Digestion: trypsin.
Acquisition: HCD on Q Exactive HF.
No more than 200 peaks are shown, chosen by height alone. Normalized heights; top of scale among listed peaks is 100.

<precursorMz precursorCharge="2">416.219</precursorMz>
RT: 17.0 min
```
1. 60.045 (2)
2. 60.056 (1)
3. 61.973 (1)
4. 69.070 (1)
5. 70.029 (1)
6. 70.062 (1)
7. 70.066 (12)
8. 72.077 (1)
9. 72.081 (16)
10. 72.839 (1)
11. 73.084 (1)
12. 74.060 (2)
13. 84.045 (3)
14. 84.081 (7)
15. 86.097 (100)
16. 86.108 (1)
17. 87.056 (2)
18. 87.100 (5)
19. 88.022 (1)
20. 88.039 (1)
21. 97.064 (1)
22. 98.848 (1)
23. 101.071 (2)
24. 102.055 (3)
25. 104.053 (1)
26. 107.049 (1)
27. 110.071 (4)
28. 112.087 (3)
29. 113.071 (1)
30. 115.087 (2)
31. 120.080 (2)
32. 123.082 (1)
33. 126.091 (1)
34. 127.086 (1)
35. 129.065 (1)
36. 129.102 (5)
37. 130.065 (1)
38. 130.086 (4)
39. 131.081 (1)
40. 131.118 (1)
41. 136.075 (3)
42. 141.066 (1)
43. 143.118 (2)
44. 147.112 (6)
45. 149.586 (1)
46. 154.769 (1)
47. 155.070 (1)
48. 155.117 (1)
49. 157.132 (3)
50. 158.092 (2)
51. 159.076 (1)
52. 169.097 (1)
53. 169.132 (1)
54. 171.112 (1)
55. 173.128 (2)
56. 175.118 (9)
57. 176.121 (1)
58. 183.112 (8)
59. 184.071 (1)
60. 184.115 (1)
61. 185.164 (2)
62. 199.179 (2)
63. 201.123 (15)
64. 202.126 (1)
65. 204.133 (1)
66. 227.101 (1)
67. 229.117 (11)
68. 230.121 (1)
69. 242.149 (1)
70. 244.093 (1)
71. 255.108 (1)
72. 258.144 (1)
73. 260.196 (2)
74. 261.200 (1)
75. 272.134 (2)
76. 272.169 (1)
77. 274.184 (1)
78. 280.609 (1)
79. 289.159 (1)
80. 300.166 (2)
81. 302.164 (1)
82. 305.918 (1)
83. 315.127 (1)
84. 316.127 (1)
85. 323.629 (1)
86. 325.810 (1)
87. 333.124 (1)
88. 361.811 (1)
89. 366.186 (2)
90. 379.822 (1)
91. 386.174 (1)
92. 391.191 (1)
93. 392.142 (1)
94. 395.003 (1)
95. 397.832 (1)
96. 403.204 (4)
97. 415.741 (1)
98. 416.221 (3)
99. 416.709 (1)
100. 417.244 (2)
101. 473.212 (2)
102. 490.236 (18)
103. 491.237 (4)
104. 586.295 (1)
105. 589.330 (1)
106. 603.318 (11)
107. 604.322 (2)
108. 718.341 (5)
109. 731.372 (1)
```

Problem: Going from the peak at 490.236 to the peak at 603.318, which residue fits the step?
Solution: Observed difference: 113.082. Matching residue: leucine or isoleucine (L/I). Residue mass: 113.084.

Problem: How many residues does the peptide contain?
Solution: Residues: 7.

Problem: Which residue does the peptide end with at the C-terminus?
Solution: R = arginine.

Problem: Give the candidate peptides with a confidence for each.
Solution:
1. LDISNNR	98%

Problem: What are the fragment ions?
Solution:
mz,ion
60.045,Imm-S
86.097,Imm-L/I
87.056,Imm-N
87.100,Imm-L/I isotope
88.039,Imm-D
112.087,Imm-R-NH3
158.092,y1-NH3
175.118,y1
176.121,y1 isotope
201.123,a2
202.126,a2 isotope
229.117,b2
230.121,b2 isotope
272.134,y2-NH3
289.159,y2
302.164,y5++
316.127,internal-SNN
386.174,y3-NH3
403.204,y3
416.221,parent++
473.212,y4-NH3
490.236,y4
491.237,y4 isotope
586.295,y5-NH3
603.318,y5
604.322,y5 isotope
718.341,y6

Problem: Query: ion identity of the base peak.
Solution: m/z 86.097 = Imm-L/I; the immonium ion of leucine or isoleucine.

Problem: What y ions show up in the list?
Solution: y1, y2, y3, y4, y5 and y6.

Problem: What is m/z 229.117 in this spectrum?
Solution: You are looking at b2 at m/z 229.117, which corresponds to the first 2 residues (LD), charge 1+.

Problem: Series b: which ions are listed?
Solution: b2.